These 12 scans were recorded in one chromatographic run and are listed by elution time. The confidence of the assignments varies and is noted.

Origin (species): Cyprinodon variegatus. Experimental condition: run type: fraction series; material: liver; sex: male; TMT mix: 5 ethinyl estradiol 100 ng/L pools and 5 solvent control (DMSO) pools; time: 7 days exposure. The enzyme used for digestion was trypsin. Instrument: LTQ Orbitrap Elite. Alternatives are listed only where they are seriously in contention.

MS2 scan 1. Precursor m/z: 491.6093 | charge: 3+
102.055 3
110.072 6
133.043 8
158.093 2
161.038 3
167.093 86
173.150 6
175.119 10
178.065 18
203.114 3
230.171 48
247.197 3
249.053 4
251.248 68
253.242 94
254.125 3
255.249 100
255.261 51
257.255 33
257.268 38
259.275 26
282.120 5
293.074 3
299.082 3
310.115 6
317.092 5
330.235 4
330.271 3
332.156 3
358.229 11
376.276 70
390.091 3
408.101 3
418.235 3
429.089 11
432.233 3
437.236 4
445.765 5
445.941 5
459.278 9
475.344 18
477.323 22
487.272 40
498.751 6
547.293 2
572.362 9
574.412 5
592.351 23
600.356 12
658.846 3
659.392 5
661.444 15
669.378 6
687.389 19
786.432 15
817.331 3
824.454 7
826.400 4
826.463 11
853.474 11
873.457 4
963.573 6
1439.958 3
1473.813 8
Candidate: (+229.16)-QEISH(+57.02)DTK(+229.16)
Estimated probability: 75%
Not ruled out: n/a
Fragment matches:
- y1, 376.276
- y2, 477.323
- y3, 592.351
- y4, 786.432
- y5, 873.457
- y5²⁺, 437.236
- b1, 358.229
- b2, 487.272
- b3, 600.356
- b4, 687.389
- b6²⁺, 498.751
- b4-H2O, 669.378
- b5-H2O²⁺, 432.233
- a1, 330.235
- a2, 459.278
- a3, 572.362
- a4, 659.392
- imm E, 102.055
- imm H, 110.072
- cleaved tag, 230.171

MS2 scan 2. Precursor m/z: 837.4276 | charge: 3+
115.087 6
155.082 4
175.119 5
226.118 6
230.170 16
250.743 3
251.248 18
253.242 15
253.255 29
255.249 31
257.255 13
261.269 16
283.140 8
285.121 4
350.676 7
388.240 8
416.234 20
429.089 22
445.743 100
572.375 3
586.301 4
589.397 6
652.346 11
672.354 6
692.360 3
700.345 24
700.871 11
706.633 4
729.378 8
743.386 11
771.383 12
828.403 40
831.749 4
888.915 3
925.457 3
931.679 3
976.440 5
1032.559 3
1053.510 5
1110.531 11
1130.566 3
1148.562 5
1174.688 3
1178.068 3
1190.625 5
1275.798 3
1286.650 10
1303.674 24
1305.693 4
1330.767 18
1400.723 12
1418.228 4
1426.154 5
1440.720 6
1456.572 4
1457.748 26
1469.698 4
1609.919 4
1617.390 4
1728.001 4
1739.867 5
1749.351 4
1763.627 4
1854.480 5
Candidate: (+229.16)-GEP(+15.99)GNAGPQGPP(+15.99)GTQGEEGK(+229.16)R
Estimated probability: 75%
Not ruled out: n/a
Fragment matches:
- y1, 175.119
- y3, 589.397
- y7, 1032.559
- y9, 1190.625
- y10, 1303.674
- y10²⁺, 652.346
- y11, 1400.723
- y11²⁺, 700.871
- y12, 1457.748
- y12²⁺, 729.378
- y15, 1739.867
- b2, 416.234
- b4, 586.301
- b5, 700.345
- b6, 771.383
- b7, 828.403
- b8, 925.457
- b9, 1053.510
- b10, 1110.531
- y3-NH3, 572.375
- y10-NH3, 1286.650
- y11-NH3²⁺, 692.360
- y12-NH3, 1440.720
- a2, 388.240
- a5, 672.354
- a6, 743.386
- precursor-NH3³⁺, 831.749
- internal AGP, 226.118
- internal GPQ, 283.140
- cleaved tag, 230.170

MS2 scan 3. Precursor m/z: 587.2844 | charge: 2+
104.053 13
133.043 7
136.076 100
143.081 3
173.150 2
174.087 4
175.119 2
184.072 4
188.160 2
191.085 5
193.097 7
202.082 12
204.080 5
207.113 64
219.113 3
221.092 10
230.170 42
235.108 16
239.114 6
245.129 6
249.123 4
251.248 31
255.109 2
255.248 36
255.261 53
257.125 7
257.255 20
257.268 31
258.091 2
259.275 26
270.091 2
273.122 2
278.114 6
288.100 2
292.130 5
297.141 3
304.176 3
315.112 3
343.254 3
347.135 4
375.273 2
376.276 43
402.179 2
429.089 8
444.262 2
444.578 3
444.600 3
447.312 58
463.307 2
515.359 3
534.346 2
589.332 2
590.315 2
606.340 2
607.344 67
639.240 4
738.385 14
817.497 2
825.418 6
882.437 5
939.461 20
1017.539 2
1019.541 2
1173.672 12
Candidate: AYGGSMC(+57.02)AK(+229.16)
Estimated probability: 99%
Not ruled out: n/a
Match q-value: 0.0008
Organism: Cyprinodon variegatus
Fragment matches:
- y1, 376.276
- y2, 447.312
- y3, 607.344
- y4, 738.385
- y5, 825.418
- y6, 882.437
- y7, 939.461
- b2, 235.108
- b3, 292.130
- y3-H2O, 589.332
- y3-NH3, 590.315
- a2, 207.113
- internal GGS-H2O, 184.072
- internal YG-CO, 193.097
- internal GGS, 202.082
- internal YG, 221.092
- internal YGG, 278.114
- imm M, 104.053
- imm C(cam), 133.043
- imm Y, 136.076
- cleaved tag, 230.170

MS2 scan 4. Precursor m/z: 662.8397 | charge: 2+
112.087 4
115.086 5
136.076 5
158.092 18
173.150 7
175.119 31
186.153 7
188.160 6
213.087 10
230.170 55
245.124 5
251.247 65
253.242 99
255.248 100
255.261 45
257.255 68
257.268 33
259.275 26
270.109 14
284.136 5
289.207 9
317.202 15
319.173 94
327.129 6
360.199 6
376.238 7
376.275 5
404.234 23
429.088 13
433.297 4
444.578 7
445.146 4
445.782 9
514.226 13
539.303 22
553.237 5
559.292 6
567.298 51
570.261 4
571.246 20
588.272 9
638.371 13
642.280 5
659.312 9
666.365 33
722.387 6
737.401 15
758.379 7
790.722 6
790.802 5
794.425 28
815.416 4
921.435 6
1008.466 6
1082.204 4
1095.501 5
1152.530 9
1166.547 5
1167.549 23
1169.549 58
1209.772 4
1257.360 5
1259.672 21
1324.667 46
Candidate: (+229.16)-SSYVAGPDGSR
Estimated probability: 99%
Not ruled out: n/a
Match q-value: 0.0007
Organism: Cyprinodon variegatus
Fragment matches:
- y1, 175.119
- y3, 319.173
- y6, 588.272
- y7, 659.312
- y8, 758.379
- y9, 921.435
- y10, 1008.466
- b1, 317.202
- b2, 404.234
- b3, 567.298
- b4, 666.365
- b5, 737.401
- b6, 794.425
- y1-NH3, 158.092
- y2-NH3, 245.124
- y5-NH3, 514.226
- y6-H2O, 570.261
- y6-NH3, 571.246
- y7-NH3, 642.280
- a1, 289.207
- a2, 376.238
- a3, 539.303
- a4, 638.371
- precursor, 1324.667
- internal GPD, 270.109
- internal GPDG, 327.129
- imm R-NH3, 112.087
- imm Y, 136.076
- cleaved tag, 230.170

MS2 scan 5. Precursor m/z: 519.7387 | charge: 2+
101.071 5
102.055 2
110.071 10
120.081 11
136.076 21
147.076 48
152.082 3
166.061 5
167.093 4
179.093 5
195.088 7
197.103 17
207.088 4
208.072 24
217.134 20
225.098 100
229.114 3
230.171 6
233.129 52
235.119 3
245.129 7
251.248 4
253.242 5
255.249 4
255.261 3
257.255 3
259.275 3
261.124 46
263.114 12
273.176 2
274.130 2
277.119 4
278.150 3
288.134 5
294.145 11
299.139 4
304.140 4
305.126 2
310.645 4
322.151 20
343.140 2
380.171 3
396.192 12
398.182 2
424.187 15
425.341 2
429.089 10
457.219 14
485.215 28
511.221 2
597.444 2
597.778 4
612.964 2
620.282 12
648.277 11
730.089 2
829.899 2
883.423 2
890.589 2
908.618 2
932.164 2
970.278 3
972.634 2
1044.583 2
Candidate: SHPYYPFQ
Estimated probability: 99%
Not ruled out: n/a
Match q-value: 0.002
Fragment matches:
- y1, 147.076
- y2, 294.145
- b2, 225.098
- b3, 322.151
- b4, 485.215
- b5, 648.277
- y2-NH3, 277.119
- b2-H2O, 207.088
- b3-H2O, 304.140
- a2, 197.103
- a4, 457.219
- a5, 620.282
- precursor-NH3²⁺, 511.221
- internal PF-CO, 217.134
- internal PY-CO, 233.129
- internal HP, 235.119
- internal PF, 245.129
- internal PY, 261.124
- internal HPY, 398.182
- internal PYY, 424.187
- imm Q, 101.071
- imm H, 110.071
- imm F, 120.081
- imm Y, 136.076

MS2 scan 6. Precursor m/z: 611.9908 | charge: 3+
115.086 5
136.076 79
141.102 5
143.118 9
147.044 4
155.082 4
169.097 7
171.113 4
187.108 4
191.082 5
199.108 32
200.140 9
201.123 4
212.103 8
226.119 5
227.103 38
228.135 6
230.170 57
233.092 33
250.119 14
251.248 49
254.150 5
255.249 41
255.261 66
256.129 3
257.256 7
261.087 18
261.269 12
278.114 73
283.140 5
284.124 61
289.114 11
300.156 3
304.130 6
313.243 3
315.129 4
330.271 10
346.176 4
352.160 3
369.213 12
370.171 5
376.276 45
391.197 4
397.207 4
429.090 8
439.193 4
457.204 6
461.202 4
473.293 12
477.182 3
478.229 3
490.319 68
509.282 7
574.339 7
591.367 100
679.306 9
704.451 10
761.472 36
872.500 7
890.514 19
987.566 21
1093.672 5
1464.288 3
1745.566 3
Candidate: YNISSGGPAPEGITNK(+229.16)
Estimated probability: 99%
Not ruled out: n/a
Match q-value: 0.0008
Organism: Cyprinodon variegatus
Fragment matches:
- y1, 376.276
- y2, 490.319
- y3, 591.367
- y4, 704.451
- y5, 761.472
- y6, 890.514
- y7, 987.566
- b2, 278.114
- b3, 391.197
- b4, 478.229
- b7, 679.306
- y2-NH3, 473.293
- y3-NH3, 574.339
- y6-H2O, 872.500
- b2-NH3, 261.087
- b4-NH3, 461.202
- a2, 250.119
- internal PA-CO, 141.102
- internal GI-CO, 143.118
- internal GP, 155.082
- internal PA, 169.097
- internal GI, 171.113
- internal PE-CO, 199.108
- internal NI-CO, 200.140
- internal IS, 201.123
- internal GGP, 212.103
- internal GPA, 226.119
- internal PE, 227.103
- internal NI, 228.135
- internal GGPA, 283.140
- internal PEG, 284.124
- internal SSGG, 289.114
- internal EGI, 300.156
- internal PEGI, 397.207
- imm Y, 136.076
- cleaved tag, 230.170

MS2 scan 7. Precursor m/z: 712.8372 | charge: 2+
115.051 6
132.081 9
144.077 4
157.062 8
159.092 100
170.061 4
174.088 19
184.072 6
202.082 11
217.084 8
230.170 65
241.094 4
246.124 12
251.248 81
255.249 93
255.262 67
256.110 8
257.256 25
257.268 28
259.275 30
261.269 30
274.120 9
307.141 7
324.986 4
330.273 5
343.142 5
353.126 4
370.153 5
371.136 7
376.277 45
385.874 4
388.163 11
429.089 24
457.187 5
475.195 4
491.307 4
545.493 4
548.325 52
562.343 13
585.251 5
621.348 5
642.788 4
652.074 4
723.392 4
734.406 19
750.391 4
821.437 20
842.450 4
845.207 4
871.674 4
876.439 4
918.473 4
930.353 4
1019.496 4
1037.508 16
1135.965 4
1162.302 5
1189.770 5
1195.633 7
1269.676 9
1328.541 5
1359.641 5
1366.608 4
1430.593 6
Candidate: NSWSESWGDK(+229.16)
Estimated probability: 99%
Not ruled out: n/a
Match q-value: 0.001
Organism: Cyprinodon variegatus
Fragment matches:
- y1, 376.277
- y2, 491.307
- y3, 548.325
- y4, 734.406
- y5, 821.437
- y7, 1037.508
- b2, 202.082
- b3, 388.163
- b4, 475.195
- y7-H2O, 1019.496
- b2-H2O, 184.072
- b3-H2O, 370.153
- b3-NH3, 371.136
- b4-H2O, 457.187
- a2, 174.088
- imm W, 159.092
- cleaved tag, 230.170

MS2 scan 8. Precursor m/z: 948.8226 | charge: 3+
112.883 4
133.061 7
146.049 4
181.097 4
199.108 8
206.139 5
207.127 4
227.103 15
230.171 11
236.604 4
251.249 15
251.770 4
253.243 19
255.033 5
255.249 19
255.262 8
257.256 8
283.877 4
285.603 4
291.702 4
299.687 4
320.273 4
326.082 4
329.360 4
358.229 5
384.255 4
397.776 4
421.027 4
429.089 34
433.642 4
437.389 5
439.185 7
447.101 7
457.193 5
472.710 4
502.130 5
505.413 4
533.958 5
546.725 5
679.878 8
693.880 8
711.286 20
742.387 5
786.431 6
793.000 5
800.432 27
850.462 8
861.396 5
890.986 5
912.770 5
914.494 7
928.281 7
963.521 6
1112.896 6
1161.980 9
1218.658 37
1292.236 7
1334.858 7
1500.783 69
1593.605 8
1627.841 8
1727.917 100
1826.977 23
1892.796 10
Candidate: (+229.16)-GAVDEC(+57.02)K(+229.16)PANVQVVTGTPEETAN
Estimated probability: 90%
Not ruled out: n/a
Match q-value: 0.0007
Organism: Cyprinodon variegatus
Fragment matches:
- y1, 133.061
- b2, 358.229
- b6, 861.396
- b7, 1218.658
- b9²⁺, 693.880
- b10, 1500.783
- b11²⁺, 800.432
- b12, 1727.917
- b13, 1826.977
- b14²⁺, 963.521
- b10-NH3²⁺, 742.387
- internal TP-H2O, 181.097
- internal TP, 199.108
- internal PE, 227.103
- internal TPEE, 457.193
- cleaved tag, 230.171

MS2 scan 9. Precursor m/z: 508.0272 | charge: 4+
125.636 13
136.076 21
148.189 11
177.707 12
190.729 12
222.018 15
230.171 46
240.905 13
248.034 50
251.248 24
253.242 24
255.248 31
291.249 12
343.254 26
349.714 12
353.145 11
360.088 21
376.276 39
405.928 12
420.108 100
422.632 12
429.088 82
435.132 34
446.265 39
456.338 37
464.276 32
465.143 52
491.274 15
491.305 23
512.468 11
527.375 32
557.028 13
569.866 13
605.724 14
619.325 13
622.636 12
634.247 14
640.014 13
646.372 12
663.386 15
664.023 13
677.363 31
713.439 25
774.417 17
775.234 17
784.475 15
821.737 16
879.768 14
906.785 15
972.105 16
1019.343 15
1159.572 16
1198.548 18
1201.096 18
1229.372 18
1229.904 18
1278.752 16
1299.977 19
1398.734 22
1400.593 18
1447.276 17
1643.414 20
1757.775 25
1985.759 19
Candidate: (+229.16)-IIAEGAN(+0.98)GPTTPDADK(+229.16)
Estimated probability: 90%
Not ruled out: n/a
Organism: Cyprinodon variegatus
Fragment matches:
- y1, 376.276
- y2, 491.305
- y4, 677.363
- y5, 774.417
- b1, 343.254
- b2, 456.338
- b3, 527.375
- b5, 713.439
- b6, 784.475
- cleaved tag, 230.171

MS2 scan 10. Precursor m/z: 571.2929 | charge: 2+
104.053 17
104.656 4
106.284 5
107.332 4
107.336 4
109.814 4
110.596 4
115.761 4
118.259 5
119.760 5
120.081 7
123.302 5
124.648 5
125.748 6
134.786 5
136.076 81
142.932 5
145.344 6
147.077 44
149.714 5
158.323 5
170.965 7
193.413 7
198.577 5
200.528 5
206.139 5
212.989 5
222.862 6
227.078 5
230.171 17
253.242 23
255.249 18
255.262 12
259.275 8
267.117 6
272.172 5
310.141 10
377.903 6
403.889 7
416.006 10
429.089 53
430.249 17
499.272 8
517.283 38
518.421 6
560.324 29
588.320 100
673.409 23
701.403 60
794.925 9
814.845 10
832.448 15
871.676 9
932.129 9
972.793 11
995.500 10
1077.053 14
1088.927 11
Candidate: (+229.16)-AESALMYQ
Estimated probability: 98%
Not ruled out: n/a
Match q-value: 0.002
Organism: Cyprinodon variegatus
Fragment matches:
- y1, 147.077
- y2, 310.141
- b2, 430.249
- b3, 517.283
- b4, 588.320
- b5, 701.403
- b6, 832.448
- b7, 995.500
- b3-H2O, 499.272
- a4, 560.324
- a5, 673.409
- imm M, 104.053
- imm Y, 136.076
- cleaved tag, 230.171

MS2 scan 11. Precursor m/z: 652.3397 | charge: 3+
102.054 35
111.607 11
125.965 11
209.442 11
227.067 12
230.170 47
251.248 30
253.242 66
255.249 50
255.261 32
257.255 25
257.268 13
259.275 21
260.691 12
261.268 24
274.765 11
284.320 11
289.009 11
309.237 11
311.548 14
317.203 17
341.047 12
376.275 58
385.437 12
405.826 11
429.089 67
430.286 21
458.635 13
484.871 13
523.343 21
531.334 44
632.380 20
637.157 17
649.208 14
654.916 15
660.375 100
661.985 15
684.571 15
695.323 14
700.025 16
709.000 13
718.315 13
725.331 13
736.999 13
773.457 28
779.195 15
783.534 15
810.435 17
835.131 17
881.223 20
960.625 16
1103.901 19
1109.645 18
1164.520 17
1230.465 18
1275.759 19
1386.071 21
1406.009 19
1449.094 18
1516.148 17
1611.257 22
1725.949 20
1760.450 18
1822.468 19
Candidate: (+229.16)-SITEIEEN(+0.98)GDNFK(+229.16)
Estimated probability: 80%
Not ruled out: (+229.16)-SITEIEENGDN(+0.98)FK(+229.16) 10%
Organism: Cyprinodon variegatus
Fragment matches (first sequence):
- y1, 376.275
- y2, 523.343
- b1, 317.203
- b2, 430.286
- b3, 531.334
- b4, 660.375
- b5, 773.457
- a4, 632.380
- imm E, 102.054
- cleaved tag, 230.170

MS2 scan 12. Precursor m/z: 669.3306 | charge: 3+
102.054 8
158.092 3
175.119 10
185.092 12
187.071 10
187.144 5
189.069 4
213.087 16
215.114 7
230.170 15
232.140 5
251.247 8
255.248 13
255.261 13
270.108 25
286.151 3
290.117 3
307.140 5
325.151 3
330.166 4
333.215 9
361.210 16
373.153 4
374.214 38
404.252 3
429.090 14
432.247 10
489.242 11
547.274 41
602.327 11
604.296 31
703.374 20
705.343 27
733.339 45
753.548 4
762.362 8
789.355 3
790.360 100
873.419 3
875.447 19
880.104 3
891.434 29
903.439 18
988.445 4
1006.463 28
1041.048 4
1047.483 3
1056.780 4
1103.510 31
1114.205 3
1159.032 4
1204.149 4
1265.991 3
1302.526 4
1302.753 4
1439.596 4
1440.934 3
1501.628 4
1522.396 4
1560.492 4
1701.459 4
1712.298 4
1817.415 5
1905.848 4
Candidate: (+229.16)-MADGEGLPDGMTLDAAGR
Estimated probability: 90%
Not ruled out: n/a
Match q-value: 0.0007
Fragment matches:
- y1, 175.119
- y2, 232.140
- y4, 374.214
- y5, 489.242
- y6, 602.327
- y7, 703.374
- y9, 891.434
- y10, 1006.463
- y11, 1103.510
- b1, 361.210
- b2, 432.247
- b3, 547.274
- b4, 604.296
- b5, 733.339
- b6, 790.360
- b7, 903.439
- y1-NH3, 158.092
- y2-NH3, 215.114
- y3-NH3, 286.151
- y9-H2O, 873.419
- y10-H2O, 988.445
- a1, 333.215
- a2, 404.252
- a5, 705.343
- a6, 762.362
- a7, 875.447
- internal PD-CO, 185.092
- internal AD, 187.071
- internal GM, 189.069
- internal PD, 213.087
- internal PDG, 270.108
- internal GMT, 290.117
- internal TLD, 330.166
- imm E, 102.054
- cleaved tag, 230.170